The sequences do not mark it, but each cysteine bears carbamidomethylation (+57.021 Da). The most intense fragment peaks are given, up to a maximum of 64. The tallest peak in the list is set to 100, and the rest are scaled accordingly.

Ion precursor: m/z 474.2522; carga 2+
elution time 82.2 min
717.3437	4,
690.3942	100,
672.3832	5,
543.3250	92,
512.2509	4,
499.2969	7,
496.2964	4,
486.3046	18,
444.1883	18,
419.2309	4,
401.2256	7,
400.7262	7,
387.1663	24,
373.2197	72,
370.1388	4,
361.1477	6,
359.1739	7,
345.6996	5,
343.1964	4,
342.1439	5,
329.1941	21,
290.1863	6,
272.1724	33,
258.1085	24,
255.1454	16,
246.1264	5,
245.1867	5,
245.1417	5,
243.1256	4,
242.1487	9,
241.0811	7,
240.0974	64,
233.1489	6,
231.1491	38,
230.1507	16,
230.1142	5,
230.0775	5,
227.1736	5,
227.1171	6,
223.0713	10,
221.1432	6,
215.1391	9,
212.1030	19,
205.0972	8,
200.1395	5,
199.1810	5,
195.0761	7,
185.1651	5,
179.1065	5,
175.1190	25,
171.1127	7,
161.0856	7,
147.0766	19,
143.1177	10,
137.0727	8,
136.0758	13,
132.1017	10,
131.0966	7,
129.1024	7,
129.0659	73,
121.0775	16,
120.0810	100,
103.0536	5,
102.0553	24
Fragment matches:
175.12 y1
272.17 y2
373.22 y3
486.30 y4
543.33 y5
690.39 y6
345.70 y6^2+
258.11 b2
255.15 y2-17
672.38 y6-18
400.73 y7-18^2+
240.10 b2-18
241.08 b2-17
387.17 b3-18
444.19 b4-18
102.06 a1
230.11 a2
143.12 int GI-28
171.11 int GI
205.10 int FG
215.14 int IT
419.23 int FGIT
120.08 immonium F
Hits:
1. EQFGITPR	99%
Matched intensity: 62% | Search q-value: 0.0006 | Protein: Alpha-mannosidase (LOC112277393, A0A2K1IEX5) | Organism: Physcomitrium patens

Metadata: Taxonomy: Physcomitrium patens. The study asks how loss of the plastid/mitochondrial glutathione reductase GR1 affects the moss proteome and redox balance. Wild-type background (redox sensor line) and gr1 knockout protonema were metabolically labelled with 15N and mixed, under low light or after 1 h of high light, with one label swap per light condition. Sample details: material: protonema; treatment: low light; mixed genotypes: wild type background (plastid roGFP2 sensor line) and gr1 knockout. Digestion enzyme: trypsin. Instrument used: Q Exactive. Fragmentation used: HCD.